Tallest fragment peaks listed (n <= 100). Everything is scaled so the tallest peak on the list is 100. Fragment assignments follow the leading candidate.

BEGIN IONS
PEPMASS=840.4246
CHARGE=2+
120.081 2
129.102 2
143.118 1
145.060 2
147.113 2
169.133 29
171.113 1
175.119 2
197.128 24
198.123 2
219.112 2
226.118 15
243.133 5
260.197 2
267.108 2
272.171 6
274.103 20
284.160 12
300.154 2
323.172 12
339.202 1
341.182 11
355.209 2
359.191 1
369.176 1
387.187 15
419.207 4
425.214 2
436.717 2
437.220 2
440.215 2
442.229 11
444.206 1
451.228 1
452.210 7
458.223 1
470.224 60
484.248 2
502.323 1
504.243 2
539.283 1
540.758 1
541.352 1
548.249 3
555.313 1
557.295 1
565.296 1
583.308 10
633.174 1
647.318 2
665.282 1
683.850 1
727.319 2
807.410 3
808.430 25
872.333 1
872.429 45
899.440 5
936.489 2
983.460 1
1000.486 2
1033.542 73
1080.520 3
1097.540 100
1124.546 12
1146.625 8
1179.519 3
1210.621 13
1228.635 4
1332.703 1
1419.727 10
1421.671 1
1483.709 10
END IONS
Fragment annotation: 175.12 is y1, 272.17 is y2, 419.21 is y3, 548.25 is y4, 647.32 is y5, 872.43 is y7, 436.72 is y7++, 1000.49 is y8, 1097.54 is y9, 1210.62 is y10, 1483.71 is y13, 197.13 is b2, 284.16 is b3, 341.18 is b4, 470.22 is b5, 583.31 is b6, 355.21 is y3-CH4SO, 484.25 is y4-CH4SO, 808.43 is y7-CH4SO, 936.49 is y8-CH4SO, 983.46 is y8-NH3, 1033.54 is y9-CH4SO, 1080.52 is y9-NH3, 540.76 is y9-NH3++, 1146.63 is y10-CH4SO, 1419.73 is y13-CH4SO, 323.17 is b4-H2O, 452.21 is b5-H2O, 565.30 is b6-H2O, 169.13 is a2, 442.23 is a5, 555.31 is a6, 145.06 is SG internal, 198.12 is PQ-CO internal, 226.12 is PQ internal, 243.13 is EL internal, 274.10 is SGE internal, 300.15 is GEL internal, 339.20 is LPQ internal, 387.19 is SGEL internal, 451.23 is PQPQ internal, 437.22 is y7++ isotope
Peptide matches:
1. [Delta:H(2)C(2)]-AVSGELPQPQVEM[Oxidation]PR (probable, 85%)
Precursor mass error: -0.1 ppm
Matched intensity: 90%
Bond coverage: 12 of 14
Source protein: YNCE-like beta-propeller domain-containing protein (NCAV_0415, A0A2K5APS5)
Observed mass: 1678.835 Da
Stretches of unproven order: A1-V2, P9-Q10

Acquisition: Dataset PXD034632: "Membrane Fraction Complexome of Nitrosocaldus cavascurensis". Sample from Candidatus Nitrosocaldus cavascurensis. Sample details: material: cell membrane fraction; medium: freshwater medium with 1 mM ammonium chloride and 1 mM pyruvate; setting: bioreactor batch culture at 68 °C, pH 7.0; extract: n-dodecyl-beta-D-maltoside solubilized membrane proteins, blue-native PAGE gel bands. The proteins were cleaved with trypsin. Instrument | Q Exactive HF. Processing: isotope clusters collapsed and converted to charge 1; other peaks left as measured.